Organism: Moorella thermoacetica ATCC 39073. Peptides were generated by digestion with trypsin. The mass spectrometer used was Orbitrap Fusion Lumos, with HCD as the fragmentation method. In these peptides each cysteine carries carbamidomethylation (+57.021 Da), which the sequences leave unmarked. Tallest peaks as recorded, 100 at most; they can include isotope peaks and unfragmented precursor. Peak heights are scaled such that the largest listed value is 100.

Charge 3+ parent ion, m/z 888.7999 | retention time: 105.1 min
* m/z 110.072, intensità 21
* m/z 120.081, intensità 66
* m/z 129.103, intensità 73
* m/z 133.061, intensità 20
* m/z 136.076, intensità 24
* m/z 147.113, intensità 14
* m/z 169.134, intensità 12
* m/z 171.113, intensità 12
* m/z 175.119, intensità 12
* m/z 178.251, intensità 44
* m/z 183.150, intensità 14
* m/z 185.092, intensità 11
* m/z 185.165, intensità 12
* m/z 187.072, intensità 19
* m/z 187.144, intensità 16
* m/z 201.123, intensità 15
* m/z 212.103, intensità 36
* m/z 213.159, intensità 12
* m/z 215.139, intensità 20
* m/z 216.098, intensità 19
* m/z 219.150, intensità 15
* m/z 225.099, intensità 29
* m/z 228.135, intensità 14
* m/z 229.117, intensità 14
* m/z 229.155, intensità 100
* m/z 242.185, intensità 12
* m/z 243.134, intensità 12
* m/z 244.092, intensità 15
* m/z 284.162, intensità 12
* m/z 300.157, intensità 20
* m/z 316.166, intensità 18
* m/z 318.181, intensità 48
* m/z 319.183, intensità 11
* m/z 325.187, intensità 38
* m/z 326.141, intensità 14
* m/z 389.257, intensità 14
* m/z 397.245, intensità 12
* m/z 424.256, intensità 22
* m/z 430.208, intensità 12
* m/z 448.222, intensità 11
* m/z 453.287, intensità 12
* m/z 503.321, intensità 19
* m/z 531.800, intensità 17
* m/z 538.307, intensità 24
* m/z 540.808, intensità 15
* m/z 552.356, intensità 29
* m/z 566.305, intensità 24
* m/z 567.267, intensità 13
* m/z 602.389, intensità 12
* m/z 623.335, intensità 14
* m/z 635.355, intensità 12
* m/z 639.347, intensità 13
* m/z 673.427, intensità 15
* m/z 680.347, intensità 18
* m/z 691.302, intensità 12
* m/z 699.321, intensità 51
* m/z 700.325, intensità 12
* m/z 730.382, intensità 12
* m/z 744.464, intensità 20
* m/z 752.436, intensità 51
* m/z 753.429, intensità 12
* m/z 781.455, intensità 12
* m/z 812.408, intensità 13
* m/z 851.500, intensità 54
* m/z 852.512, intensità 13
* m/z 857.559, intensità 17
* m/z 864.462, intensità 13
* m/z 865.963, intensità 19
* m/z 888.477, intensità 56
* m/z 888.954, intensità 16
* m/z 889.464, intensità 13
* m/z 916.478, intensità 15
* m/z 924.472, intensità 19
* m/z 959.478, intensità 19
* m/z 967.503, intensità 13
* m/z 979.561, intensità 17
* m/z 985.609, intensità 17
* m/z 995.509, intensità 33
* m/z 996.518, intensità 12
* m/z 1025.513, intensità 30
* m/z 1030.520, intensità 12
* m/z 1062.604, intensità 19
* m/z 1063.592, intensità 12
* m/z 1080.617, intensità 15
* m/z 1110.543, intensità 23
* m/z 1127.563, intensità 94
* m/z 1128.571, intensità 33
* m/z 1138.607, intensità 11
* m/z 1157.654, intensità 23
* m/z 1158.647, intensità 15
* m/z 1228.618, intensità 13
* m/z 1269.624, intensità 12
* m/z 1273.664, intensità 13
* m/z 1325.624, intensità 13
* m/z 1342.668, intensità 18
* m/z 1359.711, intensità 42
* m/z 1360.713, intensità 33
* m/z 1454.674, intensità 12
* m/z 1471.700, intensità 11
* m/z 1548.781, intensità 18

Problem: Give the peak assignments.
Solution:
m/z 133.061: y1+
m/z 448.222: y4+
m/z 699.321: y7+
m/z 812.408: y8+
m/z 959.478: y9+
m/z 1030.520: y10+
m/z 1127.563: y11+
m/z 1228.618: y12+
m/z 1342.668: y13+
m/z 1471.700: y14+
m/z 187.072: b2+
m/z 300.157: b3+
m/z 639.347: b6+
m/z 752.436: b7+
m/z 851.500: b8+
m/z 979.561: b9+
m/z 1080.617: b10+
m/z 540.808: b10++
m/z 430.208: y4-H2O+
m/z 1110.543: y11-NH3+
m/z 1325.624: y13-NH3+
m/z 1454.674: y14-NH3+
m/z 1062.604: b10-H2O+
m/z 1063.592: b10-NH3+
m/z 531.800: b10-H2O++
m/z 212.103: internal-GGP
m/z 316.166: internal-PAF
m/z 325.187: internal-PNL
m/z 424.256: internal-PNLV
m/z 453.287: internal-IKPN
m/z 623.335: internal-PAFIHG
m/z 110.072: immonium H
m/z 120.081: immonium F
m/z 700.325: y7+ iso1
m/z 1128.571: y11+ iso1

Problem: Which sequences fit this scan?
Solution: DAIKPNLVQTLENTPAFIHGGPFAN
Certainty: 99%

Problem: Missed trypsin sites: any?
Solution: Zero missed sites.

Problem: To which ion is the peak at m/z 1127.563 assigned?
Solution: m/z 1127.563: y11+, the last 11 residues (PAFIHGGPFAN), charge 1+.